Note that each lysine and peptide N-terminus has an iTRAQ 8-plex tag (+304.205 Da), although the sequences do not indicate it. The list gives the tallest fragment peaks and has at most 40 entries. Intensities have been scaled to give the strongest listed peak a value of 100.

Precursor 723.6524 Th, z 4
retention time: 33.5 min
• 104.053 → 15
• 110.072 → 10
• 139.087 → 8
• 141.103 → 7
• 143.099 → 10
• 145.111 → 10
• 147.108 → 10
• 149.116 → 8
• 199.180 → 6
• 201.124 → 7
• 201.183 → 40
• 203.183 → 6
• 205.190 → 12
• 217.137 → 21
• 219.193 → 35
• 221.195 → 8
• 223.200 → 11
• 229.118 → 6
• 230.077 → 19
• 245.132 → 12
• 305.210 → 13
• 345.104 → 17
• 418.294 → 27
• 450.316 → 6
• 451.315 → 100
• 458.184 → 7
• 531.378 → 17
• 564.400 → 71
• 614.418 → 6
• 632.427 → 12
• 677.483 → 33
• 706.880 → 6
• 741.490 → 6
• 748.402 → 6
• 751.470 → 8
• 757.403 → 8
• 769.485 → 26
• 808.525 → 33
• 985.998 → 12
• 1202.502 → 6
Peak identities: imm(M) = 104.053, imm(H) = 110.072, int(LD-CO) = 201.124, int(IM-CO) = 217.137, int(LD) = 229.118, int(DN) = 230.077, int(IM) = 245.132, whole tag = 305.210, int(DND) = 345.104, b(1) = 418.294, y(1) = 451.315, int(LDND) = 458.184, b(2) = 531.378, y(2) = 564.400, b(3)-H2O = 614.418, b(3) = 632.427, y(3) = 677.483, b(10)(2+) = 706.880, a(4) = 741.490, b(11)-H2O(2+) = 748.402, b(4)-H2O = 751.470, b(11)(2+) = 757.403, b(4) = 769.485, y(4) = 808.525, b(15)(2+) = 985.998
Proposed peptide: IITHPNFNGNTLDNDIMLIK - confident, 99%
Backbone bonds with an ion: 11 of 19; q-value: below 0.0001

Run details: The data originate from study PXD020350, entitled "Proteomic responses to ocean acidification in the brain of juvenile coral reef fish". The sample analysed here came from Acanthochromis polyacanthus. Sample conditions: material: whole brain; time: juvenile, 5 weeks old; extract: protein, tryptic peptides, SCX fractionated; mixed channels: control and elevated CO2 (short-term, long-term, inter-generational) for sensitive and tolerant parental phenotypes. Digestion was done with trypsin. Data acquired on Q Exactive HF.